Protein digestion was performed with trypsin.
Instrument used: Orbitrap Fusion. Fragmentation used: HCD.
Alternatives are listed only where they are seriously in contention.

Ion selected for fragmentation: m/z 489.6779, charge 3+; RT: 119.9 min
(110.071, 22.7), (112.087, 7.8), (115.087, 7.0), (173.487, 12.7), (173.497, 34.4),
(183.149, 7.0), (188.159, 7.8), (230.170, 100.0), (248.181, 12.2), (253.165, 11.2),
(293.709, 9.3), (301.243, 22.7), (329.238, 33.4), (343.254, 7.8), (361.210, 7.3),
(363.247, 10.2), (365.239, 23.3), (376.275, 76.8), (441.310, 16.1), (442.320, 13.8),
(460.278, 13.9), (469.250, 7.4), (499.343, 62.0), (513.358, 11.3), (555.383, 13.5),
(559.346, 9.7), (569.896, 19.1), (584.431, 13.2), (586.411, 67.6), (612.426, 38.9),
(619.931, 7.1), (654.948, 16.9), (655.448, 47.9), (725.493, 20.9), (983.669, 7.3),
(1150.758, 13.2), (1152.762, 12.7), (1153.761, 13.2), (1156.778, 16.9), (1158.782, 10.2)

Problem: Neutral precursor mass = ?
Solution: Multiplying (m/z − 1.00728) by 3 gives a neutral mass of 1466.012 Da.

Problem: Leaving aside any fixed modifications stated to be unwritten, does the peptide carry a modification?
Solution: Yes, this peptide has a TMT 6/10/11-plex tag on the N-terminus and a TMT 6/10/11-plex tag on K9.

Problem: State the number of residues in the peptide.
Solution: Residues: 9.

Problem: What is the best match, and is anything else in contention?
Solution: [TMT6plex]-VIGILRPLK[TMT6plex], firm

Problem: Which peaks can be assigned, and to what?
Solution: 230.170 [whole tag] | 376.275 [y1] | 586.411 [y3] | 499.343 [b3] | 612.426 [b4] | 329.238 [b1] | 301.243 [a1] | 569.896 [y8^2] | 441.310 [b6^2] | 442.320 [b2] | 584.431 [a4] | 513.358 [y7^2] | 363.247 [y4-NH3^2] | 293.709 [y3^2] | 112.087 [imm. R-NH3]

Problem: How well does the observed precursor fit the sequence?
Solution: Since the calculated m/z is 489.6777, the error works out to +0.3 ppm.

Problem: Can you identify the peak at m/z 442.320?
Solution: What appears at m/z 442.320 is b2, namely the first 2 residues (VI), charge 1+.

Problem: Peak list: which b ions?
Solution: b1, b2, b3, b4 and b6.